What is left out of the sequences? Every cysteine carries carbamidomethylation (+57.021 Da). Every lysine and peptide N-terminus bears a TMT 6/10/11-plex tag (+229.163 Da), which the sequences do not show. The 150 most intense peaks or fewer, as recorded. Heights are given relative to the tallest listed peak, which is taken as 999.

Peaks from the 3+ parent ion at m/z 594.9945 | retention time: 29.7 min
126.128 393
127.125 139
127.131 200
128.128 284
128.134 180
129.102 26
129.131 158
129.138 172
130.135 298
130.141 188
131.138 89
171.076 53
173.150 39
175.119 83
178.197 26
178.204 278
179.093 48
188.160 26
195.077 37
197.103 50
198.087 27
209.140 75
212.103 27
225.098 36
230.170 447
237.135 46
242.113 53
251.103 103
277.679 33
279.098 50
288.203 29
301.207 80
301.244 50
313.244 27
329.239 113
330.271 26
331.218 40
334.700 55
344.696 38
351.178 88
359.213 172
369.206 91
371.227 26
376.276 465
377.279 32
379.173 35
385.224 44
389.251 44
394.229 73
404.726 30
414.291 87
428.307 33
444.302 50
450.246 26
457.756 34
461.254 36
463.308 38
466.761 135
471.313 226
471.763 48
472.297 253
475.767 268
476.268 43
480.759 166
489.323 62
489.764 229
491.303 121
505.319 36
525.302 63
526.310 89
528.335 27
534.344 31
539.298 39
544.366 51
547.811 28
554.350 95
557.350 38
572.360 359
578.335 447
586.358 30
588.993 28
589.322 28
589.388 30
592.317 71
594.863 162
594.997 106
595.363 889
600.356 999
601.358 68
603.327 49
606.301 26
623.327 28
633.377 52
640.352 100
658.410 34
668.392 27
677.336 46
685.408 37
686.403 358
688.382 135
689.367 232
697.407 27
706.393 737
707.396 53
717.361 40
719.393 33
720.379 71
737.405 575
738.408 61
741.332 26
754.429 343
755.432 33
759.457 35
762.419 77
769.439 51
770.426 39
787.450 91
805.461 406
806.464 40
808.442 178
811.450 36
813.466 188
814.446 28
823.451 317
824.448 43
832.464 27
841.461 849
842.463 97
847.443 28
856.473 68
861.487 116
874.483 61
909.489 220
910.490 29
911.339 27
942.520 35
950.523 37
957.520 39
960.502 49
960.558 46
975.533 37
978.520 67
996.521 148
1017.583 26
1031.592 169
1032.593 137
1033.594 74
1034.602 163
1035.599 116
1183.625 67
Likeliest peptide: ELQPGSHVQSDK 0.99
PTMs: only the fixed ones | Elemental formula: C71[13C]8H129N19[15N]2O25 | Calculated monoisotopic mass: 1781.9678 Da | Matched intensity: 62% | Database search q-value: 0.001 | Taxon: Mus musculus | Order not fixed by the main ion series: none
Peak identities: 376.276 is y1 +K, 491.303 is y2 +D, 578.335 is y3 +S, 706.393 is y4 +Q, 805.461 is y5 +V, 942.520 is y6 +H, 471.763 is y6²⁺, 1183.625 is y9 +PGS, 592.317 is y9²⁺, 359.213 is b1 +E, 472.297 is b2 +L, 600.356 is b3 +Q, 697.407 is b4 +P, 754.429 is b5 +G, 841.461 is b6 +S, 978.520 is b7 +H, 489.764 is b7²⁺, 539.298 is b8²⁺ +V, 603.327 is b9²⁺ +Q, 688.382 is y4-H2O, 689.367 is y4-NH3, 344.696 is y4-H2O²⁺, 787.450 is y5-H2O, 394.229 is y5-H2O²⁺, 737.405 is b5-NH3, 823.451 is b6-H2O, 960.502 is b7-H2O, 480.759 is b7-H2O²⁺, 331.218 is a1, 444.302 is a2, 572.360 is a3, 813.466 is a6, 950.523 is a7, 588.993 is precursor-H2O³⁺, 594.997 is precursor³⁺, 197.103 is internal SH-CO, 209.140 is internal HV-CO, 225.098 is internal SH, 237.135 is internal HV, 242.113 is internal PGS, 379.173 is internal PGSH, 606.301 is internal PGSHVQ, 230.170 is cleaved tag, 126.128 is tag reporter, 127.125 is tag reporter, 127.131 is tag reporter, 128.128 is tag reporter, 128.134 is tag reporter, 129.131 is tag reporter, 129.138 is tag reporter, 130.135 is tag reporter, 130.141 is tag reporter, 131.138 is tag reporter, 377.279 is y1 isotope, 601.358 is b3 isotope, 707.396 is y4 isotope, 738.408 is b5-NH3 isotope, 755.432 is b5 isotope, 806.464 is y5 isotope, 824.448 is b6-H2O isotope, 842.463 is b6 isotope
Apparently also in the isolation window: ALGTNTSTAPNHTLR (3+), giving 175.119 is y1, 288.203 is y2, 389.251 is y3, 414.291 is b2, 471.313 is b3, 526.310 is y4, 640.352 is y5, 686.403 is b5, 808.442 is y7, 874.483 is b7, 909.489 is y8, 975.533 is b8, 996.521 is y9

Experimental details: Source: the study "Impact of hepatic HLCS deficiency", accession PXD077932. The sample was obtained from Mus musculus. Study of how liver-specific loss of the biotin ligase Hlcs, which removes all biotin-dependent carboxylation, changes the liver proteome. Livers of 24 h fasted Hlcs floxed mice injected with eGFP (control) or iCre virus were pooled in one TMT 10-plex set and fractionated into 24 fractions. Liver lysed in 8 M urea/TEAB, digested with LysC and trypsin, TMT 10-plex labelled, basic pH reverse-phase fractionation into 24 fractions, each run 2 h on Easy nLC 1200 with Orbitrap Fusion Lumos, HCD MS2. Conditions of this sample: run type: fraction series; material: liver; genotype: Hlcs floxed; time: 24 h fasted; tmt mix: eGFP-injected control and iCre-injected Hlcs liver knockout; fraction: 15. enzyme=trypsin. Fragment spectra were generated by HCD and measured on Orbitrap Fusion Lumos.